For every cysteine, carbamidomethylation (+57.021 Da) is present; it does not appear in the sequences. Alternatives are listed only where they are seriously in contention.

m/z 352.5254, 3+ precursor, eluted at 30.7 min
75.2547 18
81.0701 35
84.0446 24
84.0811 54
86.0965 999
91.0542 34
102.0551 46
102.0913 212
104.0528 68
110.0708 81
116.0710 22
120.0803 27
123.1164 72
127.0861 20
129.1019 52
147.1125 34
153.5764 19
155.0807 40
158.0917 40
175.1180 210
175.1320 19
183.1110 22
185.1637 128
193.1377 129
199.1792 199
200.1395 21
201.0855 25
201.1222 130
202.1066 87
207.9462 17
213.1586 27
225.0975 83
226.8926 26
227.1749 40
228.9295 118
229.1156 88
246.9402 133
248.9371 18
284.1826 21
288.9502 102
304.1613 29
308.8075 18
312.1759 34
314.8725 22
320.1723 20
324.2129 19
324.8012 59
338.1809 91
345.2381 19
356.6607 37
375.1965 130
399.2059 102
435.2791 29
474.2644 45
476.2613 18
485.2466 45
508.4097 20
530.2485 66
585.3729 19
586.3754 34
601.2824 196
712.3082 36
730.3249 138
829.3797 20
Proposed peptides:
- LLVEAMSHR	0.99
Calculated mass: 1054.5593 Da
Precursor error: -4.7 ppm
Backbone bonds with an ion: 7 of 8
Source protein: Epimerase family protein YfcH (NITMOv2_0139, A0A0K2G6U5)
Position in protein: 99-107
Taxon: Nitrospira moscoviensis
Precursor neutral mass: 1054.554 Da
Order not shown by the fragments: none
Fragment annotation: {"84.0446": "Imm-E-H2O", "86.0965": "Imm-L/I", "102.0551": "Imm-E", "104.0528": "Imm-M", "110.0708": "Imm-H", "158.0917": "y1-NH3", "175.1180": "y1", "185.1637": "internal-LV-CO", "199.1792": "a2", "201.0855": "internal-EA", "201.1222": "internal-VE-CO", "213.1586": "internal-LV", "225.0975": "internal-SH", "227.1749": "b2", "229.1156": "internal-VE", "312.1759": "y2", "356.6607": "y6-H2O++", "399.2059": "y3", "530.2485": "y4", "601.2824": "y5", "712.3082": "y6-H2O", "730.3249": "y6"}

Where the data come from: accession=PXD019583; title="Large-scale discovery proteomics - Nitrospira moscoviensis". The sample under study is from Nitrospira moscoviensis. Experimental condition: run type: fraction series; strain: M-1; genome: NZ_CP011801.1; material: cells; medium: NOB mineral salts medium with nitrite; setting: membrane bioreactor, steady state; extract: soluble protein fraction, high pH reversed-phase fractionated; fraction: high pH fraction 5. Cleavage enzyme: trypsin. The data come from Q Exactive.